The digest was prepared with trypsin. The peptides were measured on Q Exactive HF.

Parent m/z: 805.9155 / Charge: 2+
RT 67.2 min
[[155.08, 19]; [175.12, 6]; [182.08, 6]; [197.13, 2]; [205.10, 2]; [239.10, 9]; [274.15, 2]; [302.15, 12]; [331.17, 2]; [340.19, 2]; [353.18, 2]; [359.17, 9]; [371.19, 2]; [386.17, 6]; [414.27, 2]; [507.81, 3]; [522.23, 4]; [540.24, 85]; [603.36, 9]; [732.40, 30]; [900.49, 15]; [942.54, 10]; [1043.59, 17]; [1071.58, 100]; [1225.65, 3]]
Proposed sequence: SRFVIEPLEPGFGY, probability 50%; or SRFVLEPLEPGFGY, probability 50%
The sequence fits with Ile and with Leu.
Assigned peaks (top candidate): b9 (1071.58) | y5 (540.24) | b6 (732.40) | int(PG) (155.08) | a9 (1043.59) | int(PGF) (302.15) | b8 (942.54) | int(PGFG) (359.17) | y2 (239.10) | b5 (603.36) | y1 (182.08) | y3 (386.17) | b11 (1225.65) | int(GF) (205.10) | int(IEP) (340.19)